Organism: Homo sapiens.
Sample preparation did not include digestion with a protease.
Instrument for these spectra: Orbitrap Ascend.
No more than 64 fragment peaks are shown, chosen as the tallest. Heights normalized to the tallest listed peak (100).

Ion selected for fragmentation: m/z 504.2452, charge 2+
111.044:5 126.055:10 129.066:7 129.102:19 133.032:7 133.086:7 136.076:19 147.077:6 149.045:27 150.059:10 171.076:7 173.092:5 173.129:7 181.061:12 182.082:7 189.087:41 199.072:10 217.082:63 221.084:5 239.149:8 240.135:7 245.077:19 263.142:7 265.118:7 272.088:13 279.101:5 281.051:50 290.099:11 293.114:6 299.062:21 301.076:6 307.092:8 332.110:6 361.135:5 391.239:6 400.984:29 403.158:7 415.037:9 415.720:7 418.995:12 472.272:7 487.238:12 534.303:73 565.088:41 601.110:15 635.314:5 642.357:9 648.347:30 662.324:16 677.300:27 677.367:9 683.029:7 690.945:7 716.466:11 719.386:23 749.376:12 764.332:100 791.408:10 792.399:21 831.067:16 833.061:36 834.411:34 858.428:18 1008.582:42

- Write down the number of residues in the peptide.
  9 residues in total.

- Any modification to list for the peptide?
  No.

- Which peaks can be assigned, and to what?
  150.059 [y1 +M], 263.142 [y2 +L], 391.239 [y3 +K], 677.367 [y6 +SAQ], 791.408 [y7 +N], 217.082 [b2 +SE], 858.428 [b8], 199.072 [b2-18], 189.087 [a2]

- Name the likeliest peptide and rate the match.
  SENSAQKLM
Confidence: confident, 99%
Likely also present: SSDANPVRY (2+), giving 182.082 [y1], 290.099 [b3], 361.135 [b4], 534.303 [y4], 648.347 [y5], 719.386 [y6], 834.411 [y7]